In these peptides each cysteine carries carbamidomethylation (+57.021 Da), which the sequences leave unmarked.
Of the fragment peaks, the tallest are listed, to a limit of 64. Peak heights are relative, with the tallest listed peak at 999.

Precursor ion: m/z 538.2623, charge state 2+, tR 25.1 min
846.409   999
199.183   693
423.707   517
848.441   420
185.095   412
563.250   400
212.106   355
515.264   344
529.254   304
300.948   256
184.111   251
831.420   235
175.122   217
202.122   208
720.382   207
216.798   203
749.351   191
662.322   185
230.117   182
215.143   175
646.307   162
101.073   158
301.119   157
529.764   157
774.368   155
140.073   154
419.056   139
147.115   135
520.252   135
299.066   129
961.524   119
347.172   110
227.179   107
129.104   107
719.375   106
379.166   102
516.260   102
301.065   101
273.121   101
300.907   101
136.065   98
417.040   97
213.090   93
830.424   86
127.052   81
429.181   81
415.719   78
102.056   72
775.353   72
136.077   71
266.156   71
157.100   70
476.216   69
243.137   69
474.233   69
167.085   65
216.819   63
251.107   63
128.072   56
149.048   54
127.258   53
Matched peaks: 175.122 is y1 +R, 347.172 is y3 +GD, 476.216 is y4 +E, 563.250 is y5 +S, 662.322 is y6 +V, 749.351 is y7 +S, 846.409 is y8 +P, 423.707 is y8 2+, 474.233 is y9 2+ +T, 230.117 is b2 +QT, 273.121 is y2-NH3, 212.106 is b2-H2O, 213.090 is b2-NH3, 101.073 is a1, 202.122 is a2, 529.254 is prec-H2O 2+, 102.056 is immonium E
Rank 1: QTPSVSEGDR
ID confidence: very strong
Molecular formula: C42H70N14O19
Theoretical neutral mass: 1074.4942 Da
Matched intensity: 39%
Source protein: DNA-directed RNA polymerase subunit beta (rpoB, A0A1D2JV75)

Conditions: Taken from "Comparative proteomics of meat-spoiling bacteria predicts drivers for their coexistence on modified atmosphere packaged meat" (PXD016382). Experimental condition: material: bacterial cells; medium: meat simulation medium; time: exponential growth phase. The digesting enzyme was trypsin. Which instrument and fragmentation? Q Exactive HF-X and HCD.